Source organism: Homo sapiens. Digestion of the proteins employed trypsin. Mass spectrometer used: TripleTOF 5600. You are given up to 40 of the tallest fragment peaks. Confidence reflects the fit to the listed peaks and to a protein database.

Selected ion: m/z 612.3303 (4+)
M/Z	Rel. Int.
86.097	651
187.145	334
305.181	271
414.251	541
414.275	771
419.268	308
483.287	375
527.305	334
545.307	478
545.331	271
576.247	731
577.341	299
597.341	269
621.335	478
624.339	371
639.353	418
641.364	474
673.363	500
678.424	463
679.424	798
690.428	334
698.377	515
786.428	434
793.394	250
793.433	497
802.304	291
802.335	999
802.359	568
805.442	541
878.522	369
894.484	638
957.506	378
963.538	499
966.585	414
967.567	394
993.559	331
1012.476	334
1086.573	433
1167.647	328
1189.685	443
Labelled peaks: 414.275 is y4; 545.307 is y5 +M; 673.363 is y6 +Q; 957.506 is y9 +GNL; 1086.573 is y10 +E; 639.353 is b8; 793.433 is b10 +PG; 963.538 is b12 +IG; 621.335 is b8-H2O; 86.097 is immonium L/I
Peptide call: GPTVGGGLPGIGVQGLEGNLQMPGIK, probability 90%
Chemical formula: C107H180N30O33S; Calculated mass: 2445.3050 Da; Precursor mass error: -5.3 ppm; Backbone bonds with an ion: 8 of 25; Organism: Homo sapiens; Stretches of unproven order: G1-L8, P9-G10, I11-G12, V13-L16, G18-L20, P23-K26